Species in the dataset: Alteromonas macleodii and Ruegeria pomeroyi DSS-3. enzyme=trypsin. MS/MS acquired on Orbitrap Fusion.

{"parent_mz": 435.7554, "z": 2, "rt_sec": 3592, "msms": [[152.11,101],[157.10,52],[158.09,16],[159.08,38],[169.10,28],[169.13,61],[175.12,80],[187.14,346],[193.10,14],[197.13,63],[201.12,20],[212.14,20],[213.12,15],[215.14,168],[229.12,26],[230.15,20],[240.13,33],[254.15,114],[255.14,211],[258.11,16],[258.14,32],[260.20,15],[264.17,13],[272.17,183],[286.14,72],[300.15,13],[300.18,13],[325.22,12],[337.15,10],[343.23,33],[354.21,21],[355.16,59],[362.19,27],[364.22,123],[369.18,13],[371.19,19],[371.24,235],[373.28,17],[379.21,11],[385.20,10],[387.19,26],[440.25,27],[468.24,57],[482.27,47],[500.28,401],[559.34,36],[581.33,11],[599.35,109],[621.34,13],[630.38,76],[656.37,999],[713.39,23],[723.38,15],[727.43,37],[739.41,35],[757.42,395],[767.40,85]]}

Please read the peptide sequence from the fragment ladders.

The neutral mass is 869.496 Da for the 2+ precursor at m/z 435.7554.

y series (read from the C-terminus; start 19.018, water plus a proton):
y1 175.12: +156.10 = R
y2 272.17: +97.05 = P
y3 371.24: +99.07 = V
y4 500.28: +129.04 = E
y 656.37: +156.09 = a gap that could be R, or G + V
y 757.42: +101.05 = T
MH+ - last y ion: 113.08 = L/I

Putting the steps together: LT[gap 156.09]EVPR. This is not a full sequence. Read L as L or I.

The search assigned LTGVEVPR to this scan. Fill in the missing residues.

GV weighs 156.090, for the gap of 156.09.
Whole peptide: calculated 869.497 Da, measured 869.496.

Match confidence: almost certain
Ions assigned:
y1+: 175.12
y2+: 272.17
y3+: 371.24
y4+: 500.28
y6+: 656.37
y7+: 757.42
y7++: 379.21
b2+: 215.14
y1-NH3+: 158.09
y2-NH3+: 255.14
y3-NH3+: 354.21
y4-H2O+: 482.27
y7-H2O+: 739.41
b2-H2O+: 197.13
b3-H2O+: 254.15
b6-H2O+: 581.33
a2+: 187.14
int. GV: 157.10
int. TG: 159.08
int. VE-CO: 201.12
int. VE: 229.12
int. TGV: 258.14
int. GVE: 286.14
int. GVEV: 385.20
int. TGVE: 387.19
Probable second peptide in the scan: AAPAADLIK [z=2] - b3+ 240.13, y2+ 260.20, y3+ 373.28, y5+ 559.34, y6+ 630.38, y7+ 727.43